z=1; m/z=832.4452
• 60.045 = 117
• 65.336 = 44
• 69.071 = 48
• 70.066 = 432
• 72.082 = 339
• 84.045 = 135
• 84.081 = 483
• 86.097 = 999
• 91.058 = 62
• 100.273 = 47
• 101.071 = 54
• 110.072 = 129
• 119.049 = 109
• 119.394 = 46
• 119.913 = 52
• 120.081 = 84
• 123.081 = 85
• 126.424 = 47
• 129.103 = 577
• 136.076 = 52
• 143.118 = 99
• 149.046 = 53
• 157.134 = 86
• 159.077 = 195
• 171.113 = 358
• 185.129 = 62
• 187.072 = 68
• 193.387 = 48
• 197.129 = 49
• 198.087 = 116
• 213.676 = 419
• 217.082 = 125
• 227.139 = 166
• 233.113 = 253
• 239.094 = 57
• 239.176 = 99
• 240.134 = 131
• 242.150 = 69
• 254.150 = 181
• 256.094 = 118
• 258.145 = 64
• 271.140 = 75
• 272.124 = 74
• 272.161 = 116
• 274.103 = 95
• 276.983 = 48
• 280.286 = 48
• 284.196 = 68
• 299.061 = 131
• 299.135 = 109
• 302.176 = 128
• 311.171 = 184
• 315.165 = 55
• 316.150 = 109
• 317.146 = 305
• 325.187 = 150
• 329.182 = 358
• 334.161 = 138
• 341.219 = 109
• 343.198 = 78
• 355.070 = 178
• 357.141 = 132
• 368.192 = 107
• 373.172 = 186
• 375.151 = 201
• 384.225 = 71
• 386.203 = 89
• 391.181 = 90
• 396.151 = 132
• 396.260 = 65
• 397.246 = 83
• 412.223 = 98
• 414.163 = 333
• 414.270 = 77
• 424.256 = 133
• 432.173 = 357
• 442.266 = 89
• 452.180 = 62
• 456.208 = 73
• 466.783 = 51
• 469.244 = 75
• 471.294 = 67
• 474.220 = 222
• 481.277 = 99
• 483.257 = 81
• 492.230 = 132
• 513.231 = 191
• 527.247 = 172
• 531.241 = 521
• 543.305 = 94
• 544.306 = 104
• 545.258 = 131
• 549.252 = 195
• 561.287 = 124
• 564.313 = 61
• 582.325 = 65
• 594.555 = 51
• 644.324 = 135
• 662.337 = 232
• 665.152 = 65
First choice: VAIGTGTDV
Est. probability: 0.99
Alternatives: none close
Calculated monoisotopic mass: 831.4338 Da; Precursor mass error: +5.0 ppm; Matched intensity: 42%; Cleavages seen: 6 of 8; Source protein: Copper-transporting ATPase 2 (ATP7B, P35670); Species: Homo sapiens
Peak annotations: 72.08 V immonium, 86.10 L/I immonium, 143.12 a2, 171.11 b2, 233.11 y2, 242.15 internal-AIG, 254.15 internal-IGT-H2O, 256.09 internal-GTD-H2O, 272.16 internal-IGT, 274.10 internal-GTD, 284.20 b3, 316.15 y3-H2O, 317.15 internal-GTGT, 329.18 internal-IGTG, 334.16 y3, 341.22 b4, 343.20 internal-AIGT, 373.17 y4-H2O, 375.15 internal-TGTD, 391.18 y4, 414.27 a5, 424.26 b5-H2O, 442.27 b5, 474.22 y5-H2O, 481.28 b6-H2O, 492.23 y5, 531.24 y6-H2O, 549.25 y6, 582.33 b7-H2O, 644.32 y7-H2O, 662.34 y7

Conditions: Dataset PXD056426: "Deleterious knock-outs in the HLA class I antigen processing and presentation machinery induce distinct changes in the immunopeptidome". Origin (species): Homo sapiens. Experimental condition: strain: HAP1; material: cultured cells; extract: HLA class I immunopeptides (W6/32 immunoprecipitation). Digestion enzyme: none used. MS2 spectra: HCD, acquired on Q Exactive HF.